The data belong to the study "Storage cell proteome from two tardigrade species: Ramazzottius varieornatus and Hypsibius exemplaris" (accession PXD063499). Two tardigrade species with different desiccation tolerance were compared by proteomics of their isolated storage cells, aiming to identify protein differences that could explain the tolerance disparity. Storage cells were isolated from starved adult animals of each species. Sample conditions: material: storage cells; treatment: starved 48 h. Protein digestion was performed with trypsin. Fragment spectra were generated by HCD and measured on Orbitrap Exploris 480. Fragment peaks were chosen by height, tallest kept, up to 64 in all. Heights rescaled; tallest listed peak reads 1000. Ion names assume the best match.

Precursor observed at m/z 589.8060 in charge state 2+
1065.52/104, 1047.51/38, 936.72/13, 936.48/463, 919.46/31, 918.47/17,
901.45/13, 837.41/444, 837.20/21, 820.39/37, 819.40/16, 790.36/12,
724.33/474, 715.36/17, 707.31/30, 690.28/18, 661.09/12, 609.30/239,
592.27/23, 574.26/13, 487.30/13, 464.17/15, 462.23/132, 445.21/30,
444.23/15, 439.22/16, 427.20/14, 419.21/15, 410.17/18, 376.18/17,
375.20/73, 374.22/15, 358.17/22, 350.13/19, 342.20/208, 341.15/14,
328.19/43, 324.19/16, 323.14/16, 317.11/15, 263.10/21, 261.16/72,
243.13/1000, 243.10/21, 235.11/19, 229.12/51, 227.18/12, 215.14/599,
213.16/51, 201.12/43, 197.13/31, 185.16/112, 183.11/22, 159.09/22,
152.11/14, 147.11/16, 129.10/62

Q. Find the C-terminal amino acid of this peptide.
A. Lysine (K)

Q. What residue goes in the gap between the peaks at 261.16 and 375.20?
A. The gap equals 114.04 and corresponds to asparagine (N), which has a residue mass of 114.04.

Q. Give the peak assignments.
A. {"147.11": "y1 +K", "261.16": "y2 +N", "375.20": "y3 +N", "462.23": "y4 +S", "609.30": "y5 +F", "724.33": "y6 +D", "837.41": "y7 +L", "419.21": "y7^2", "936.48": "y8 +V", "1065.52": "y9 +E", "243.13": "b2 +LE", "342.20": "b3 +V", "918.47": "b8", "129.10": "y1-H2O", "358.17": "y3-NH3", "445.21": "y4-NH3", "592.27": "y5-NH3", "707.31": "y6-NH3", "819.40": "y7-H2O", "820.39": "y7-NH3", "1047.51": "y9-H2O", "324.19": "b3-H2O", "215.14": "a2", "185.16": "int(VL-CO)", "201.12": "int(EV-CO)", "213.16": "int(VL)", "229.12": "int(EV)", "235.11": "int(FS)", "263.10": "int(DF)", "328.19": "int(VLD)", "350.13": "int(DFS)", "376.18": "int(LDF)"}

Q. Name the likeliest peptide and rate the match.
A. {"LEVLDFSNNK": "99%"}

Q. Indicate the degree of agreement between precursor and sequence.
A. The calculated m/z is 589.8062, so the error is -0.4 ppm.

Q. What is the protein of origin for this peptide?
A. LRRCT domain-containing protein (RvY_01333-1, A0A1D1UQN1, Ramazzottius varieornatus), residues 416 to 425.

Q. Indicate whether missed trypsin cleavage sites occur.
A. No, none.